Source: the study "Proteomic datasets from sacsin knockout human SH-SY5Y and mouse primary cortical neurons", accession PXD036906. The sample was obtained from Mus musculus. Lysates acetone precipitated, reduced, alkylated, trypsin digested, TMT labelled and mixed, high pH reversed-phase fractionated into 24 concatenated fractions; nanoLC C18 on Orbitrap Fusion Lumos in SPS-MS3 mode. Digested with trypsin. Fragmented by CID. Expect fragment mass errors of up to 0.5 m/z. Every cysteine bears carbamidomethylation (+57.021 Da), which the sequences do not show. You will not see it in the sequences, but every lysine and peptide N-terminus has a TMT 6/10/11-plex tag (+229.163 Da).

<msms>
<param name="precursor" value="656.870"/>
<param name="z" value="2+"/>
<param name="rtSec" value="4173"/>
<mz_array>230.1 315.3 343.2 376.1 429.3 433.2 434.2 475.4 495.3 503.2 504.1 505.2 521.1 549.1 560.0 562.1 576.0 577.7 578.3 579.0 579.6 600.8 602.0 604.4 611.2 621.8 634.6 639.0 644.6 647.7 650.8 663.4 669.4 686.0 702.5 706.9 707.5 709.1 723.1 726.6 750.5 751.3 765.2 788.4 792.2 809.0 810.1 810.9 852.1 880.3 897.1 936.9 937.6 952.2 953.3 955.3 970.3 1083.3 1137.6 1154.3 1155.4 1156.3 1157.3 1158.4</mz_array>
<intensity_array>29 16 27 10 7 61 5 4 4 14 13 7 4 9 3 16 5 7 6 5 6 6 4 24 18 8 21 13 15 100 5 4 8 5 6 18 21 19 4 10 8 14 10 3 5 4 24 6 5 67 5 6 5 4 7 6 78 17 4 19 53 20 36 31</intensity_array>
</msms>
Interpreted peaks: 376.1: y1 +K, 433.2: y2 +G, 562.1: y3 +E, 709.1: y4 +F, 810.1: y5 +T, 970.3: y6 +C, 343.2: b1 +I, 503.2: b2 +C, 604.4: b3 +T, 751.3: b4 +F, 880.3: b5 +E, 792.2: y5-H2O, 953.3: y6-NH3, 315.3: a1, 475.4: a2, 647.7: parent-H2O 2+, 434.2: y2 isotope, 810.9: y5 isotope
Putative peptide: ICTFEGK
Estimated confidence: very high
Next best: -
Calculated monoisotopic mass: 1311.7263 Da
Intensity explained: 49%
Bond coverage: 6 of 6
Precursor neutral mass: 1311.725 Da
Residues the ladder does not order: none